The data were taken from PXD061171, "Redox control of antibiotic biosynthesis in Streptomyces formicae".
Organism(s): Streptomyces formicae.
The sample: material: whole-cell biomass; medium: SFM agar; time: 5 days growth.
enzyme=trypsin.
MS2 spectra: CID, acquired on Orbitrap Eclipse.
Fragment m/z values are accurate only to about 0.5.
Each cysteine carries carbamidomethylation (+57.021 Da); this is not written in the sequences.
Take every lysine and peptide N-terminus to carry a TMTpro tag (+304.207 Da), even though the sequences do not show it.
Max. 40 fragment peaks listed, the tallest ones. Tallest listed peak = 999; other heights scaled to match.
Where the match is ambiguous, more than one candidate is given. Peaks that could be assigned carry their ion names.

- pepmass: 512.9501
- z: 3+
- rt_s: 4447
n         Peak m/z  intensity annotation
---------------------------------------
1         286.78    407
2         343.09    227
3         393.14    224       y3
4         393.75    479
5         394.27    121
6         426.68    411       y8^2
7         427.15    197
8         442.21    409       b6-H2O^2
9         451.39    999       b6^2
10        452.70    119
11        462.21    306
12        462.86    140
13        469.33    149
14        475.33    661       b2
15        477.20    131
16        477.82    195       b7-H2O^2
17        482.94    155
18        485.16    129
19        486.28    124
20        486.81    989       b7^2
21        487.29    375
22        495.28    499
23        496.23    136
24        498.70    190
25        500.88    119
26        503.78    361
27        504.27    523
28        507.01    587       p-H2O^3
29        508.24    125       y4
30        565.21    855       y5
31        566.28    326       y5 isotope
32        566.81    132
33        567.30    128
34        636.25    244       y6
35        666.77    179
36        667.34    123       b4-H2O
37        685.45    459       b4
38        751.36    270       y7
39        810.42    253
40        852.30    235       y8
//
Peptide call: GLPITDAGDFAR [very high]
Modifications: only the fixed ones | Molecular formula: C62[13C]7H110N16[15N]2O21 | Monoisotopic mass: 1535.8268 Da | Precursor error: +1.1 ppm | Neutral mass: 1535.828 Da | Order not fixed by the main ion series: G1-L2, P3-I4, F10-R12